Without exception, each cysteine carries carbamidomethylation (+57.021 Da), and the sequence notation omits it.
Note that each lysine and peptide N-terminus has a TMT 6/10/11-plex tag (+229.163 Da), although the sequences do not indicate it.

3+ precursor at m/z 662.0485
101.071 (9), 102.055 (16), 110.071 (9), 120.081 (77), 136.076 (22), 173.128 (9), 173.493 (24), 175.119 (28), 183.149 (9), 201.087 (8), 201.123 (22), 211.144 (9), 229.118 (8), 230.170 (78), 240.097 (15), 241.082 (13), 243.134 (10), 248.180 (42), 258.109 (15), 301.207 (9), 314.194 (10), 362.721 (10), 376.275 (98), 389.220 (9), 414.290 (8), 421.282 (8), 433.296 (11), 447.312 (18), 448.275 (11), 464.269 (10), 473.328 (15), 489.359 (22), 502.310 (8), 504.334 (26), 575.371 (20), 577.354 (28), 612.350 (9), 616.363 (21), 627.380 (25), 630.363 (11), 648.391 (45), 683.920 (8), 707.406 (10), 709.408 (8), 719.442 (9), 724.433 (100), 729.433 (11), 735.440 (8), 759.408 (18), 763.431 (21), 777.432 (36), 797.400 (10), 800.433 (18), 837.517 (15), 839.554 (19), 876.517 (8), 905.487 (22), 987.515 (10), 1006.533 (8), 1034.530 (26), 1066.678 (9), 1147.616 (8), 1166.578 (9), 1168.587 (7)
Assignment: FSLAEQELLPPLLER, 0.99
Modified residues: only the fixed ones | Chemical formula: C89[13C]4H151N20[15N]O26 | Calculated monoisotopic mass: 1983.1244 Da | Mass error: -0.4 ppm | Share of listed intensity explained: 46% | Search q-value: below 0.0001 | Observed mass: 1983.124 Da | Residues whose order the peaks leave open: F1-S2, P11-E14
Assignments:
101.071 9 Q immonium
102.055 16 E immonium
110.071 9 none
120.081 77 F immonium
136.076 22 none
173.128 9 none
173.493 24 none
175.119 28 y1
183.149 9 none
201.087 8 none
201.123 22 none
211.144 9 none
229.118 8 none
230.170 78 intact tag
240.097 15 none
241.082 13 none
243.134 10 none
248.180 42 none
258.109 15 none
301.207 9 none
314.194 10 y5 2+
362.721 10 y6 2+
376.275 98 none
389.220 9 none
414.290 8 none
421.282 8 int. LLPP
433.296 11 none
447.312 18 none
448.275 11 none
464.269 10 b2
473.328 15 none
489.359 22 none
502.310 8 none
504.334 26 none
575.371 20 none
577.354 28 b3
612.350 9 none
616.363 21 none
627.380 25 y5
630.363 11 none
648.391 45 b4
683.920 8 none
707.406 10 y6-NH3
709.408 8 none
719.442 9 none
724.433 100 y6
729.433 11 none
735.440 8 none
759.408 18 none
763.431 21 none
777.432 36 b5
797.400 10 none
800.433 18 none
837.517 15 y7
839.554 19 none
876.517 8 none
905.487 22 b6
987.515 10 none
1006.533 8 a7
1034.530 26 b7
1066.678 9 none
1147.616 8 b8
1166.578 9 none
1168.587 7 none

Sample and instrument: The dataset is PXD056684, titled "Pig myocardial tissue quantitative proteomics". Organism: Sus scrofa domesticus. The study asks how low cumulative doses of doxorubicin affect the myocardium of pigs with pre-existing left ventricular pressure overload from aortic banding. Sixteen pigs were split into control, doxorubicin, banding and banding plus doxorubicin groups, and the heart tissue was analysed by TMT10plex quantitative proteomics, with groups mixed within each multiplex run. Sample details: strain: Large White; material: myocardial tissue. Proteins were digested with trypsin. The instrument in this experiment was Orbitrap Fusion; ions were fragmented by HCD.